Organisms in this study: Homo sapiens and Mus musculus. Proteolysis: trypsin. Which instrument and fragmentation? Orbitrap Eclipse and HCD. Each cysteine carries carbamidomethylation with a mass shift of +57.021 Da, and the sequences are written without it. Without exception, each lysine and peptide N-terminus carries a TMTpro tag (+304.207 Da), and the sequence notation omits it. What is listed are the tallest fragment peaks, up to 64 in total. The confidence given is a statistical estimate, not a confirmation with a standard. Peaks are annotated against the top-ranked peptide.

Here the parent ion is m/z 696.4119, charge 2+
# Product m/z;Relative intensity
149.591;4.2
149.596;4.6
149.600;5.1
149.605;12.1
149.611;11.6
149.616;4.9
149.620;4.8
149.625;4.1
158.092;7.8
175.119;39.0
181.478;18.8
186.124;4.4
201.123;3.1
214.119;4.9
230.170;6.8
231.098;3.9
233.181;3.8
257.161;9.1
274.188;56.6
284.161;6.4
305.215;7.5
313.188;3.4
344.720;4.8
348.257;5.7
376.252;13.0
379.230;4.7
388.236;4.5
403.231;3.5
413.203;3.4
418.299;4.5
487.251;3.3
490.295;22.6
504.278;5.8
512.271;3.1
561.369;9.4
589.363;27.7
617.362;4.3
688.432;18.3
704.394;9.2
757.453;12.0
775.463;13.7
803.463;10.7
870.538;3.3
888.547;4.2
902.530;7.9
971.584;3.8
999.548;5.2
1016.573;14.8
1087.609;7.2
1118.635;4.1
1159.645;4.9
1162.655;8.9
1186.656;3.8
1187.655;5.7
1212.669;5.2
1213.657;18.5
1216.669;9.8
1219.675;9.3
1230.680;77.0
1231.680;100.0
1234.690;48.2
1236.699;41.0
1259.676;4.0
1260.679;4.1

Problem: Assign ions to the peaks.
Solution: 175.119 is y1 | 274.188 is y2 | 403.231 is y3 | 504.278 is y4 | 617.362 is y5 | 704.394 is y6 | 803.463 is y7 | 902.530 is y8 | 1016.573 is y9 | 376.252 is b1 | 490.295 is b2 | 589.363 is b3 | 688.432 is b4 | 775.463 is b5 | 888.547 is b6 | 1118.635 is b8 | 158.092 is y1-NH3 | 257.161 is y2-NH3 | 487.251 is y4-NH3 | 999.548 is y9-NH3 | 757.453 is b5-H2O | 870.538 is b6-H2O | 971.584 is b7-H2O | 348.257 is a1 | 561.369 is a3 | 313.188 is internal NVV | 305.215 is whole tag

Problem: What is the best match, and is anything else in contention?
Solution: ANVVSLTEVR
Posterior probability: 0.99

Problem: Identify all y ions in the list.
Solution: y1, y2, y3, y4, y5, y6, y7, y8 and y9.

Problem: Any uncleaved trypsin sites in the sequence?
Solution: None present.

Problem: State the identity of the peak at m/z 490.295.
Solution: That peak, m/z 490.295, is b2: the first 2 residues (AN), charge 1+.

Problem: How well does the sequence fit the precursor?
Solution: The calculated m/z is 696.4125, so the error is -0.9 ppm.